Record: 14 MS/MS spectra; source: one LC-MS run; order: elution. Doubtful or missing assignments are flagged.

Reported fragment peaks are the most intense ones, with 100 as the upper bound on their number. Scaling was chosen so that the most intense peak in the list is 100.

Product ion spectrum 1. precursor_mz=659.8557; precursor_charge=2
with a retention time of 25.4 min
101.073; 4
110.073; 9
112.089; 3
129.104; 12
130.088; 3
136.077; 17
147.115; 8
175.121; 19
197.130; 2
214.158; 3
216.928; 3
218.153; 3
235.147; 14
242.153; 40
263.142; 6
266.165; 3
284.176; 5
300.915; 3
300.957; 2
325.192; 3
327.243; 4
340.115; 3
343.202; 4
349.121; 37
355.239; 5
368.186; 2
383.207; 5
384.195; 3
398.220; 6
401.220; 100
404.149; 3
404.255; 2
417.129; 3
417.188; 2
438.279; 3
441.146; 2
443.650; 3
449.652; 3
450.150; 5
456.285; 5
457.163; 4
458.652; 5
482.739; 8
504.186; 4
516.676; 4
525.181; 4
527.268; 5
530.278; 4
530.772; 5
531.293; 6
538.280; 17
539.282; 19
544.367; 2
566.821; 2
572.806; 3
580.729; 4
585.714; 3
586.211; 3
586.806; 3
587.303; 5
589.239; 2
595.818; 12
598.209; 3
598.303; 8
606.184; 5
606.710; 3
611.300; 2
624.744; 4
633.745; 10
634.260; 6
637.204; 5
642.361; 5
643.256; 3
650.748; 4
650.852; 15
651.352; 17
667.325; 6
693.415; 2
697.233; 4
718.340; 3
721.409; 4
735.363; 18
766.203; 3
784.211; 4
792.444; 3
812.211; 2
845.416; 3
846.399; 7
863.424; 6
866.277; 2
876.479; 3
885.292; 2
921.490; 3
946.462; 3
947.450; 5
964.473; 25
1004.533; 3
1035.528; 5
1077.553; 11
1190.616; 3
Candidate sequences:
  GAILTQHAENHK	very strong, 99%
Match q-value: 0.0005
Residues the ladder does not order: G1-A2
Fragment matches:
ion	m/z
a2	101.073
imm H	110.073
y1-H2O	129.104
y1-NH3	130.088
y1	147.115
a3	214.158
b3	242.153
y2-H2O	266.165
y2	284.176
internal LTQ-H2O	325.192
a4	327.243
internal LTQ	343.202
b4	355.239
y6++	368.186
y3	398.220
b5-H2O	438.279
b5	456.285
y8++	482.739
y4	527.268
y9-H2O++	530.278
y9-NH3++	530.772
y9++	539.282
b11++	586.806
y10++	595.818
y5	598.303
precursor-H2O++	650.852
precursor-H2O++ isotope	651.352
a7	693.415
y6-NH3	718.340
b7	721.409
y6	735.363
b8	792.444
y7-H2O	845.416
y7-NH3	846.399
y7	863.424
b9	921.490
y8-H2O	946.462
y8-NH3	947.450
y8	964.473
b10	1035.528
y9	1077.553

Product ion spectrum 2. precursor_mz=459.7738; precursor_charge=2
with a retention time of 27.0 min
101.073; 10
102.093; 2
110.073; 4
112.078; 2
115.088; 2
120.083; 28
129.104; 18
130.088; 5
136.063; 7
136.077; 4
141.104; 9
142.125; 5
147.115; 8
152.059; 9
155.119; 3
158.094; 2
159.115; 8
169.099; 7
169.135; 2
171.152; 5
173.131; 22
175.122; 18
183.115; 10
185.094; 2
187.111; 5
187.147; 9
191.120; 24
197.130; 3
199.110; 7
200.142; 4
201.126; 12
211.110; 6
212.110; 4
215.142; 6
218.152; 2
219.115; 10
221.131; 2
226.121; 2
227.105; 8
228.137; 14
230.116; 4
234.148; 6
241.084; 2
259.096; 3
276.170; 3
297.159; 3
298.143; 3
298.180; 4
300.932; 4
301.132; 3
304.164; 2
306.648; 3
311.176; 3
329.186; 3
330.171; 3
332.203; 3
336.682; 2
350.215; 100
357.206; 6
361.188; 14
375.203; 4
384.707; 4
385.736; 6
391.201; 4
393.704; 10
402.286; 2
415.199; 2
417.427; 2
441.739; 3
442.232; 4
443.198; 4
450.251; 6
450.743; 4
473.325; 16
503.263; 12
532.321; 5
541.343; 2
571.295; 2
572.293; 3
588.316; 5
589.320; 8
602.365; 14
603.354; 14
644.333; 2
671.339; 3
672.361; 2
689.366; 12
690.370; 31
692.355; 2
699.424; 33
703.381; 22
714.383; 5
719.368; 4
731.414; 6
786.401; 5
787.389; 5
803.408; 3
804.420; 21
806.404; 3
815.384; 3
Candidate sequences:
  FAPEAVKR selected as M+1	very strong, 99%
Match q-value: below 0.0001
Residues the ladder does not order: V6-K7
Fragment matches:
ion	m/z
imm F	120.083
y1-NH3	158.094
y1	175.122
a2	191.120
b2	219.115
internal APE	298.143
y6++	350.215
y7++	385.736
y3	402.286
y4	473.325
y5	602.365
y6	699.424

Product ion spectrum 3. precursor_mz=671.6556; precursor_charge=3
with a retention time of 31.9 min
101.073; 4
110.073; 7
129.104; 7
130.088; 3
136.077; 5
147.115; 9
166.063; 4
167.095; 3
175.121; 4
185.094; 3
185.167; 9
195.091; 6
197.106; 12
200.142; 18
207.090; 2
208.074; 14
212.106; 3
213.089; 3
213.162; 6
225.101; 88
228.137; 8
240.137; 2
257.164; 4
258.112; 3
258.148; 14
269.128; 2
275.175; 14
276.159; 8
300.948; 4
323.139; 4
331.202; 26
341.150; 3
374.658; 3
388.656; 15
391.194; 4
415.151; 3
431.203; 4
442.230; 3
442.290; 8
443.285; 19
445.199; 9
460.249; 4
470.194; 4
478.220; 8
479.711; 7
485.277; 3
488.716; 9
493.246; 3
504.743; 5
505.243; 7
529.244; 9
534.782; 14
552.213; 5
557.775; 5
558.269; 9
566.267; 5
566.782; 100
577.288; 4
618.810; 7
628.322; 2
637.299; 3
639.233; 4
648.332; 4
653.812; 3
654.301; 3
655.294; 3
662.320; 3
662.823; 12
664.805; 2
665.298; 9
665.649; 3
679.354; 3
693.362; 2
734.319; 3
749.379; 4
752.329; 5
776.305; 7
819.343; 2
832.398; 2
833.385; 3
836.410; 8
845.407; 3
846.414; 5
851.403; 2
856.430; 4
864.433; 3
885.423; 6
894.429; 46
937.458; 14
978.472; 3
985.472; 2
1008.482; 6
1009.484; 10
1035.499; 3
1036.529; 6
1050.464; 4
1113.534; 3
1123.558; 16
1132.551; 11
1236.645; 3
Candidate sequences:
  SHPDSDHLSVTSTAVSDEK selected as M+1	very strong, 99%
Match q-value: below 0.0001
Residues the ladder does not order: S1-H2, P3-H7, S16-D17
Fragment matches:
ion	m/z
imm H	110.073
y1-H2O	129.104
y1-NH3	130.088
y1	147.115
internal PD-CO	185.094
a2	197.106
b2-H2O	207.090
internal PD	213.089
b2	225.101
y2-H2O	258.148
y2	276.159
b7++	388.656
internal PDSD	415.151
b8++	445.199
y4	478.220
b9-H2O++	479.711
b9++	488.716
b10-H2O++	529.244
internal PDSDH	552.213
y5	577.288
y6	648.332
internal PDSDHL	665.298
precursor-NH3+++	665.649
y7	749.379
b7	776.305
y8	836.410
y17-H2O++	885.423
y17++	894.429
y9	937.458
y10	1036.529
y11	1123.558
y12	1236.645

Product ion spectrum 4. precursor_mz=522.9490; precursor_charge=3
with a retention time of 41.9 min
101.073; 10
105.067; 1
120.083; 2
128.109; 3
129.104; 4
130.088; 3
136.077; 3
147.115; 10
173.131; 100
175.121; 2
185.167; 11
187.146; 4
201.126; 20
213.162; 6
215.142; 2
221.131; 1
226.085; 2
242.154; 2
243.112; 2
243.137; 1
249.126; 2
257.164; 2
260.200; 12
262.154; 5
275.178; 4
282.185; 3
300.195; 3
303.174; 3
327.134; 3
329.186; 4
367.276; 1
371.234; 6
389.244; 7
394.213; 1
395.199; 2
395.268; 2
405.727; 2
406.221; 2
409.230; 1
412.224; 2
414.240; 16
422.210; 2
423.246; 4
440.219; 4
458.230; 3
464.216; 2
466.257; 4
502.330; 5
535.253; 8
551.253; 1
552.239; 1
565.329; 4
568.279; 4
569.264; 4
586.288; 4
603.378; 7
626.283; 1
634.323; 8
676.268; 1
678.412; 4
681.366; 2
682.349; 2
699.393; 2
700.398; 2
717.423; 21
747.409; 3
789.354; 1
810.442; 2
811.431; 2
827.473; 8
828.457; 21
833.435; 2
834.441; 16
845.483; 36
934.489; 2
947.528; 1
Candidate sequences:
  IPADDNYVLVGPHR selected as M+1	strong, 90%
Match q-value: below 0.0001
Residues the ladder does not order: I1-A3, D4-N6, P12-H13
Fragment matches:
ion	m/z
imm Y	136.077
y1	175.121
b3	282.185
y7++	389.244
y3	409.230
y4	466.257
y5	565.329
b6	626.283
y6	678.412
b7	789.354

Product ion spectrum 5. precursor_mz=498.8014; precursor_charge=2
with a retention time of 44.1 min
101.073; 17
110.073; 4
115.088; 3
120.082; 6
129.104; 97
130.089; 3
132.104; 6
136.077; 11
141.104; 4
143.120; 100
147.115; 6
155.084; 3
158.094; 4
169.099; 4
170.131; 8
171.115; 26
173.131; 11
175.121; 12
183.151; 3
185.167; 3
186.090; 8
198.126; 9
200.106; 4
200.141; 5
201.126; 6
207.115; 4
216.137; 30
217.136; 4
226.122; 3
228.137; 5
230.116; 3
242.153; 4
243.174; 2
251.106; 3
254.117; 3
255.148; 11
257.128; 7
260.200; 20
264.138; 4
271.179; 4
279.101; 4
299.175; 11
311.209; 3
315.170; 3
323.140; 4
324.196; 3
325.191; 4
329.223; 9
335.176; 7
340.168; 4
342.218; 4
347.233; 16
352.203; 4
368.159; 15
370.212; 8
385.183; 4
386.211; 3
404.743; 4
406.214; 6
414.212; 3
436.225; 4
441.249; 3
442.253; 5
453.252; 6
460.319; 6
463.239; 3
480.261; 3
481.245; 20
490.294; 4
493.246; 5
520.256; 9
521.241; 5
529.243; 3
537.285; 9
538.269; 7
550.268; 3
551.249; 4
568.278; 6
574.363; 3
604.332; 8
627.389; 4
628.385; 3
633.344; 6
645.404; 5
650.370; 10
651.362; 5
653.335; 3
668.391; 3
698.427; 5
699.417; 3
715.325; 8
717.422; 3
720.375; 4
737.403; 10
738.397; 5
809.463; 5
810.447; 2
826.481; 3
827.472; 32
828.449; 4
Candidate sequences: no peptide assigned

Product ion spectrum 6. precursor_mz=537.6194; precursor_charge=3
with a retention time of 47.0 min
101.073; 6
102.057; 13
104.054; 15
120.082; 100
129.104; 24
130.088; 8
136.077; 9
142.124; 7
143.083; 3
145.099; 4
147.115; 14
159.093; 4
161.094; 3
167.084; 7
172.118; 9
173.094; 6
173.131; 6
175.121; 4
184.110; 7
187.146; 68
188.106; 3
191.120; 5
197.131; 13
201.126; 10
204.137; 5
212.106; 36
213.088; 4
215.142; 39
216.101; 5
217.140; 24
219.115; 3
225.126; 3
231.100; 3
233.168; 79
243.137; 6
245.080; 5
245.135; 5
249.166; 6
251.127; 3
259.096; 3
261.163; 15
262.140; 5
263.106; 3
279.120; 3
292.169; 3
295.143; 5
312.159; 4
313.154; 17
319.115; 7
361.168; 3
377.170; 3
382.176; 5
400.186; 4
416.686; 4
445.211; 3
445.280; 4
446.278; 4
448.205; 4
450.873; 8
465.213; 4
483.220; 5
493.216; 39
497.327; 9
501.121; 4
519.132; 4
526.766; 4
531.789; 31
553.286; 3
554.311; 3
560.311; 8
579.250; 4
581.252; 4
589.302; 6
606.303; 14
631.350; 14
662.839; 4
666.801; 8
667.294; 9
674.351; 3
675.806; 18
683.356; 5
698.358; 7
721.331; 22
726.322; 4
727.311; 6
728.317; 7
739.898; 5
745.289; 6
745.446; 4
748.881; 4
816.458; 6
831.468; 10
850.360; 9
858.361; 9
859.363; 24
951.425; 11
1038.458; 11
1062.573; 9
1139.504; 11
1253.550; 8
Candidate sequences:
  ITAFDPDFEKGTIR selected as M+1	strong, 85%
  none of these	very weak, 15%
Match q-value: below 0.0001
Residues the ladder does not order: P6-K10, G11-I13
Fragment matches:
ion	m/z
imm E	102.057
imm F	120.082
y1	175.121
a2	187.146
b2-H2O	197.131
b2	215.142
y4	446.278
y9++	531.789
y10++	589.302
y11++	662.839
y12++	698.358
y13++	748.881
y9	1062.573

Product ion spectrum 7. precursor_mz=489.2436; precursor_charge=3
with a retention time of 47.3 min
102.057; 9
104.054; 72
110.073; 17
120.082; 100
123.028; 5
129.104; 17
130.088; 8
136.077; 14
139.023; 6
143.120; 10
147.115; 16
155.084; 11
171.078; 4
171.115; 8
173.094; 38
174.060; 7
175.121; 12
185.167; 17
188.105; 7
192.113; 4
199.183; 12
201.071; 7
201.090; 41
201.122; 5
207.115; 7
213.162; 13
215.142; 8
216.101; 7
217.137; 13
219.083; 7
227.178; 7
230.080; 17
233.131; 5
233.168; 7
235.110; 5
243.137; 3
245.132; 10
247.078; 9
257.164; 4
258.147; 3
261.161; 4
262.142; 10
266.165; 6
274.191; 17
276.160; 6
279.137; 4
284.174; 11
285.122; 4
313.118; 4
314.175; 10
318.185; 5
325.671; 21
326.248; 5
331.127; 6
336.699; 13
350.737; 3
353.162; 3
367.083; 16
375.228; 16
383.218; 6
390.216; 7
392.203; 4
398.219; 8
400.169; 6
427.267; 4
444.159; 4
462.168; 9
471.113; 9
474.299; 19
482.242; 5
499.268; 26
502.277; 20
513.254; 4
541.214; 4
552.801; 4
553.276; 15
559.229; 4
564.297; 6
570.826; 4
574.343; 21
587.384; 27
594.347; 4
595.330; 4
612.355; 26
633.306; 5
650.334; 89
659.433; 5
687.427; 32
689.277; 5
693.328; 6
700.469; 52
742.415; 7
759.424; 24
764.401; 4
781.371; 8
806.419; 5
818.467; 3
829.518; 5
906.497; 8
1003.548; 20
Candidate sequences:
  MDNTPFFLTNHK selected as M+1	very strong, 99%
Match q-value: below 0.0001
Residues the ladder does not order: M1-D2
Fragment matches:
ion	m/z
imm M	104.054
imm H	110.073
imm F	120.082
y1-H2O	129.104
y1-NH3	130.088
y1	147.115
a2	219.083
b2	247.078
y2-H2O	266.165
y2	284.174
internal DNT-H2O	313.118
internal DNT	331.127
internal TNH	353.162
internal PFF	392.203
y3	398.219
b4-H2O	444.159
b4	462.168
y4-NH3	482.242
y4	499.268
y8++	502.277
b5-H2O	541.214
y9++	552.801
b5	559.229
y5-H2O	594.347
y5-NH3	595.330
y5	612.355
y6	759.424
y7	906.497
y8	1003.548

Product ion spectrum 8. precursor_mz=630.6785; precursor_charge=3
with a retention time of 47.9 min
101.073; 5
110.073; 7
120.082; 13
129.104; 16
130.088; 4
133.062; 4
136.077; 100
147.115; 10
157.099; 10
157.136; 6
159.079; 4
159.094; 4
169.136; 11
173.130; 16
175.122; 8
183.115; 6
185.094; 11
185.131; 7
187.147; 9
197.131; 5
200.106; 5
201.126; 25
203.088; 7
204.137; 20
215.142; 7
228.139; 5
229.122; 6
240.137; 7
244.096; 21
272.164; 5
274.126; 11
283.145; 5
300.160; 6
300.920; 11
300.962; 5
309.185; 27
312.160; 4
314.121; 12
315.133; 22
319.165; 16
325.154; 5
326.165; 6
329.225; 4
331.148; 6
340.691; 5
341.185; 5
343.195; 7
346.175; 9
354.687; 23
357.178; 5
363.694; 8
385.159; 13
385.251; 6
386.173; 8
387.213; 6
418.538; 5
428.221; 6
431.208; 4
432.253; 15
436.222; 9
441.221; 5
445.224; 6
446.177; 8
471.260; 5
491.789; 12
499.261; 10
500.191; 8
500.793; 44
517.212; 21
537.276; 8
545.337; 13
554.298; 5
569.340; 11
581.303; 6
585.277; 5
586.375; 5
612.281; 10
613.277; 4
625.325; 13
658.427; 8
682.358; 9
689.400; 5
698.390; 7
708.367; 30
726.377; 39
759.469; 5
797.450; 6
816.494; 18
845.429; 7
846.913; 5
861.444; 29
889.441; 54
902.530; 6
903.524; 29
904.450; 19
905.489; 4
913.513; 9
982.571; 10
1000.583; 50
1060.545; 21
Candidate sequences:
  WRPNATYPSGTLLIDGK selected as M+1	very strong, 99%
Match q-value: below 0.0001
Residues the ladder does not order: W1-R2, P3-A5
Fragment matches:
ion	m/z
y1-H2O	129.104
y1-NH3	130.088
imm Y	136.077
y1	147.115
internal PS-CO	157.099
internal GT	159.079
imm W	159.094
internal PS	185.094
internal TL-CO	187.147
internal TL-H2O	197.131
internal ID-CO	201.126
y2	204.137
internal TL	215.142
internal ID	229.122
internal GTL	272.164
internal PNA	283.145
y3	319.165
b2-NH3	326.165
b2	343.195
b6-H2O++	354.687
b6++	363.694
internal GTLL	385.251
y4	432.253
b7-H2O++	436.222
b7++	445.224
y10-H2O++	491.789
y10++	500.793
y5	545.337
internal PSGTLL	569.340
b5	625.325
y6	658.427
b6-H2O	708.367
b6	726.377
y7	759.469
y8	816.494
a7	861.444
b7	889.441
y9	903.524
y10-H2O	982.571
y10	1000.583

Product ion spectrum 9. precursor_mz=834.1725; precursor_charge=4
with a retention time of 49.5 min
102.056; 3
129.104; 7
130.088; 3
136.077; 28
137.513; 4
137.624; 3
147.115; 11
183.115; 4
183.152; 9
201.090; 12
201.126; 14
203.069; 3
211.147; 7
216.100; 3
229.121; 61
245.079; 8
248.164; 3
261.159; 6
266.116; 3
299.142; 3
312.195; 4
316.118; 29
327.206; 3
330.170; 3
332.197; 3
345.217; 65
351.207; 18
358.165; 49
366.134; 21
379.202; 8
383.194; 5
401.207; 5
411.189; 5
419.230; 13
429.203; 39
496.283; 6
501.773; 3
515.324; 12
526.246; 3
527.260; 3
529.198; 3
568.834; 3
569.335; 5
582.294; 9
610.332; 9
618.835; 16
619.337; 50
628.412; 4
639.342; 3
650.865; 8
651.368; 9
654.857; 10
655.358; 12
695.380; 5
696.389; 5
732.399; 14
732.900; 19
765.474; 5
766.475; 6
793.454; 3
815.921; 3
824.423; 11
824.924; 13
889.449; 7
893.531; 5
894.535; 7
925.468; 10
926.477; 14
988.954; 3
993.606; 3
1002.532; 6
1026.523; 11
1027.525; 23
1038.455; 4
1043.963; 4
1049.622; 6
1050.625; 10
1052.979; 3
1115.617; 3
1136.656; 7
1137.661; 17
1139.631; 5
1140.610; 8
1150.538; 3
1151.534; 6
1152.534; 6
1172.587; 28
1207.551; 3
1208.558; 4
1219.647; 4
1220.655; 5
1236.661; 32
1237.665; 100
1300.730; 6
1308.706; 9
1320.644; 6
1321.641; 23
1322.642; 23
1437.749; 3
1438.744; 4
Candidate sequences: none found

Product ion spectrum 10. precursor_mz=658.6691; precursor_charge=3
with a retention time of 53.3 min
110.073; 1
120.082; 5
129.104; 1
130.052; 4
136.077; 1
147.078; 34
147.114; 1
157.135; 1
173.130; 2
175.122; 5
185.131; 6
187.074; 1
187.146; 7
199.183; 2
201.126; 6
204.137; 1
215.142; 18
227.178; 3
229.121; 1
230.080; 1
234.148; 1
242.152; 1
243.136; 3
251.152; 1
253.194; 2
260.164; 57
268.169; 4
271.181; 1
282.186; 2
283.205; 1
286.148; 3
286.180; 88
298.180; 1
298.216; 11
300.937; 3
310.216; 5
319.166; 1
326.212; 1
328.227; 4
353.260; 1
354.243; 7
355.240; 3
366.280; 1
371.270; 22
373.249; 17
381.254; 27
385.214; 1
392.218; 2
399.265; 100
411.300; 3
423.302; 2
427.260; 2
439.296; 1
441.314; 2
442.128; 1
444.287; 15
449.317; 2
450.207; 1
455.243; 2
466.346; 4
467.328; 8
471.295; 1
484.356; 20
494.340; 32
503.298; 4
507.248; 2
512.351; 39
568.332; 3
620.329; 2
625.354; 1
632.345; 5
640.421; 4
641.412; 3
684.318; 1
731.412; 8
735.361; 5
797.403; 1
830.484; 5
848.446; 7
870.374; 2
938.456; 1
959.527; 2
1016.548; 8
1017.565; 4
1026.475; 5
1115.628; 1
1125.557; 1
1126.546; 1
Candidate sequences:
  HIGFIGGDNDVLDLDGTSK selected as M+1	strong, 90%
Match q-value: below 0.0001
Residues the ladder does not order: H1-I2, G3-F4, G7-D8, N9-D10, G16-T17
Fragment matches:
ion	m/z
imm H	110.073
imm F	120.082
y1-H2O	129.104
y1	147.114
y2	234.148
b2	251.152
y4	392.218
b4	455.243
y5	507.248
b5	568.332
y6	620.329
b6	625.354
y7	735.361
b8	797.403
y8	848.446
b10	1026.475

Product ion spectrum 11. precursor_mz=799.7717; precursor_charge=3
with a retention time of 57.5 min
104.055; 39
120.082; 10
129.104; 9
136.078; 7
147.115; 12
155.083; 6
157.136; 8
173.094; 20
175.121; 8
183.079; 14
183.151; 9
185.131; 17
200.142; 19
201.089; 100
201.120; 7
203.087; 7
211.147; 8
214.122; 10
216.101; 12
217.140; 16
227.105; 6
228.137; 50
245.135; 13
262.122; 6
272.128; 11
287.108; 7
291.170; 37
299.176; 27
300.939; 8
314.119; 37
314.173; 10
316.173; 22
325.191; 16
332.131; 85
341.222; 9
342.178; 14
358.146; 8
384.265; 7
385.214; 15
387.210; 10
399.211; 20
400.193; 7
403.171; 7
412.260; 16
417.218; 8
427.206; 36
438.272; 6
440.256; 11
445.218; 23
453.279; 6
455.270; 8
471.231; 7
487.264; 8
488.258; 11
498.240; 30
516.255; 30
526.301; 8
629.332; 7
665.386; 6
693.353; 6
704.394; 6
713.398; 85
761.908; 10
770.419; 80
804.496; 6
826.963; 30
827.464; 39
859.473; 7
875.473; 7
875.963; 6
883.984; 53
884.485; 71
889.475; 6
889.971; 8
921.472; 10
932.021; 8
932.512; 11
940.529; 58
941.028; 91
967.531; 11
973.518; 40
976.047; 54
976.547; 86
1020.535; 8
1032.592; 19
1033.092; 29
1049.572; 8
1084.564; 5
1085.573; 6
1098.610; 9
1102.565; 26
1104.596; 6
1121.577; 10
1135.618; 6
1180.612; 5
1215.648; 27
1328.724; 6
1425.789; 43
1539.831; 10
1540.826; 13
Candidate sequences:
  EAMLALNINPIIEPVRGGTDGSK selected as M+2	very strong, 99%
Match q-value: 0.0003
Residues the ladder does not order: E1-A2, P14-D20, G21-S22
Fragment matches:
ion	m/z
imm M	104.055
y1-H2O	129.104
y1	147.115
internal LA-CO	157.136
a2	173.094
b2-H2O	183.079
internal PI-CO	183.151
internal LA	185.131
internal LN-CO	200.142
b2	201.089
internal AM	203.087
internal PI	211.147
internal GGT	216.101
internal ML-CO	217.140
internal EP	227.105
internal LN	228.137
internal ML	245.135
y3	291.170
internal ALN	299.176
b3-H2O	314.119
internal AML	316.173
internal INP	325.191
b3	332.131
internal LNI	341.222
internal NIN	342.178
internal AMLA	387.210
internal LALN	412.260
b4-H2O	427.206
b4	445.218
internal PIIE	453.279
internal LNIN	455.270
y10++	487.264
a5	488.258
b5-H2O	498.240
b5	516.255
y14-H2O++	704.394
y14++	713.398
y15-NH3++	761.908
y15++	770.419
y16++	826.963
y16++ isotope	827.464
y17-NH3++	875.473
y17++	883.984
y17++ isotope	884.485
y18-NH3++	932.021
y18++	940.529
y18++ isotope	941.028
y19-NH3++	967.531
y10	973.518
y19++	976.047
y19++ isotope	976.547
y20++	1032.592
y20++ isotope	1033.092
y11	1102.565
y12	1215.648
y13	1328.724
y14	1425.789
y15	1539.831
y15 isotope	1540.826

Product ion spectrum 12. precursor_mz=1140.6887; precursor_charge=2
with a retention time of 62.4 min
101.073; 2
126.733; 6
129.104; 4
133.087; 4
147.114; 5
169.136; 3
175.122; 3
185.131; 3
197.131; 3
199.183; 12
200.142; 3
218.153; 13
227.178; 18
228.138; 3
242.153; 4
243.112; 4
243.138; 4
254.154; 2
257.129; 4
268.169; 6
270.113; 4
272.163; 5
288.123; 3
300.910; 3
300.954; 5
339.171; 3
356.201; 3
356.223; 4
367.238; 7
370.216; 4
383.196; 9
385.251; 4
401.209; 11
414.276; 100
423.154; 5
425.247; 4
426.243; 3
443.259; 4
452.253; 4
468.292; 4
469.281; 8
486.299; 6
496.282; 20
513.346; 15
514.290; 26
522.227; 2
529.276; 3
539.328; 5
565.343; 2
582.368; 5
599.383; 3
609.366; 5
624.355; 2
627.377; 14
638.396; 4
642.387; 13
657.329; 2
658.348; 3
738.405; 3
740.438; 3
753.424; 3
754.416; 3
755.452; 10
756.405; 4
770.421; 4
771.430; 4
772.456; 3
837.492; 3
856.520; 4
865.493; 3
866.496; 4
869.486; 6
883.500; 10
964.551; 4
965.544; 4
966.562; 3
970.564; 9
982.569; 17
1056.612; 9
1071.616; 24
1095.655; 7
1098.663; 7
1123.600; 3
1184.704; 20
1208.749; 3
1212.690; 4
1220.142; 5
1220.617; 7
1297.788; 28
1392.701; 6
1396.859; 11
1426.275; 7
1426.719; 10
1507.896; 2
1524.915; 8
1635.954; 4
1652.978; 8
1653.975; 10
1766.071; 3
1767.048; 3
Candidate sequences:
  LIESAIQQVIITNTIEVPVAK selected as M+1	very strong, 99%
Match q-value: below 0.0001
Residues the ladder does not order: T14-I15, P18-V19
Fragment matches:
ion	m/z
imm Q	101.073
y1-H2O	129.104
y1	147.114
internal VP-CO	169.136
internal AI	185.131
internal VP	197.131
a2	199.183
y2-H2O	200.142
y2	218.153
b2	227.178
internal QV	228.138
internal IQ	242.153
internal IE	243.138
internal SAI-H2O	254.154
internal QQ	257.129
internal PVA	268.169
internal ESA-H2O	270.113
internal SAI	272.163
internal ESA	288.123
b3	356.223
internal VPVA	367.238
internal IQQ	370.216
internal IESA	401.209
y4	414.276
b4-H2O	425.247
b4	443.259
internal IQQV	469.281
a5	486.299
b5-H2O	496.282
y5	513.346
b5	514.290
a6	599.383
b6-H2O	609.366
b6	627.377
y6	642.387
b7-NH3	738.405
y8	856.520
b8-H2O	865.493
b8-H2O isotope	866.496
b8	883.500
b9-H2O	964.551
b9-NH3	965.544
y9	970.564
b9	982.569
y10	1071.616
b10	1095.655
y11	1184.704
b11	1208.749
y12	1297.788
y13	1396.859
y14-NH3	1507.896
y14	1524.915
y15-NH3	1635.954
y15	1652.978
y15 isotope	1653.975
y16	1766.071

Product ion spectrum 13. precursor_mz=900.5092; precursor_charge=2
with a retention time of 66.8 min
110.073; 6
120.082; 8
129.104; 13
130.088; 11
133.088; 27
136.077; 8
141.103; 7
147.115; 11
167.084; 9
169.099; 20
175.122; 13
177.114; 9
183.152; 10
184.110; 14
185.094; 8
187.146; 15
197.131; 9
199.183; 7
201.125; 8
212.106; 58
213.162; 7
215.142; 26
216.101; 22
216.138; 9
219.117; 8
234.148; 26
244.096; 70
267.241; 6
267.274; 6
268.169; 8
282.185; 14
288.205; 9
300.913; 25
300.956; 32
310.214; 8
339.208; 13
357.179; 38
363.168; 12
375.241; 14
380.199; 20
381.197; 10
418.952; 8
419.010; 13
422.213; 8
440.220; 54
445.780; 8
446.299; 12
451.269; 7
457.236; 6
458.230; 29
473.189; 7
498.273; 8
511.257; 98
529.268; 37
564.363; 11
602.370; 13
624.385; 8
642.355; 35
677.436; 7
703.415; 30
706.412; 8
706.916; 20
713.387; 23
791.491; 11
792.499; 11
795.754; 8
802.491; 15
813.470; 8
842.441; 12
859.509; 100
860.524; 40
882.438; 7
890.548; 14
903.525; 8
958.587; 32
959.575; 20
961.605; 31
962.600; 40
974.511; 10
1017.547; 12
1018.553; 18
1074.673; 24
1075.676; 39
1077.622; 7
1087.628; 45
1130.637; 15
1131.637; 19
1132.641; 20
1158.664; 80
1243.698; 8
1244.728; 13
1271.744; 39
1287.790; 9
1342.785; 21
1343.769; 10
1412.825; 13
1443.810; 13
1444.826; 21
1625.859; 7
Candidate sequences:
  [+57.0215]-DALTALAEVGVTNLSLR	moderate, 75%
  none of these	very weak, 25%
Fragment matches:
ion	m/z
y1	175.122
internal LT-CO	187.146
internal LT-H2O	197.131
internal VT	201.125
internal LT	215.142
a2	216.101
b2	244.096
y2	288.205
b3	357.179
y3	375.241
b4-H2O	440.220
b4	458.230
b5-H2O	511.257
b5	529.268
y5	602.370
b6	642.355
y6	703.415
b7	713.387
y7	802.491
b8	842.441
y8	859.509
y9	958.587
y10	1087.628
y11	1158.664
y12	1271.744
y13	1342.785
y14	1443.810
y14 isotope	1444.826

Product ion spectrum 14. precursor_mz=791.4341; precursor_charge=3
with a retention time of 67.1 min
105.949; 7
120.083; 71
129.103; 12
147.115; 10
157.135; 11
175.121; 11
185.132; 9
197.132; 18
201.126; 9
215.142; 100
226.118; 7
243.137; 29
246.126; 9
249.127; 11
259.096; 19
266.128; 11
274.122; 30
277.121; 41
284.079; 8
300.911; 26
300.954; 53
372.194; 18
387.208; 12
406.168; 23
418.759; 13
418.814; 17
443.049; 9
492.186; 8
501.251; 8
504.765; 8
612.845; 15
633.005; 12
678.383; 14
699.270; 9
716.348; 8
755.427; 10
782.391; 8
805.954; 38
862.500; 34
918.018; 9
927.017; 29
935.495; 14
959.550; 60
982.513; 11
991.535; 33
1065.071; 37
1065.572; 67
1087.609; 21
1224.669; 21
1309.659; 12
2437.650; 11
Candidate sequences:
  EIFEELTTLAHQPAIWFVAR selected as M+1	very strong, 99%
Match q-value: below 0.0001
Residues the ladder does not order: E1-I2, E5-L6, T8-A10, A14-I15, W16-A19
Fragment matches:
ion	m/z
imm F	120.083
internal LA-CO	157.135
y1	175.121
internal LA	185.132
a2	215.142
b2	243.137
internal FE-CO	249.127
internal EE	259.096
internal HQ	266.128
internal FE	277.121
b3-H2O	372.194
internal FEE	406.168
y10++	612.845
y5	678.383
y13++	755.427
b14-NH3++	782.391
y14++	805.954
y7	862.500
y16-H2O++	918.018
y16++	927.017
y8	959.550
y17++	991.535
y18++	1065.071
y18++ isotope	1065.572
y9	1087.609
y10	1224.669

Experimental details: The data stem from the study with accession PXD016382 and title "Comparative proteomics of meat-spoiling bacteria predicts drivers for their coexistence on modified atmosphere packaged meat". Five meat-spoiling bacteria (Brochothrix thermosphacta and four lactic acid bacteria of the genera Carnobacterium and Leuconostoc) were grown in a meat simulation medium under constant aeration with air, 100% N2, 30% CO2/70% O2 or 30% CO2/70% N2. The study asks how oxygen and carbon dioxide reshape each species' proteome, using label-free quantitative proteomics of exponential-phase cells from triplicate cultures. The sample: material: bacterial cells; medium: meat simulation medium; time: exponential growth phase. Digestion enzyme: trypsin. Spectra were recorded on Q Exactive HF-X using HCD fragmentation.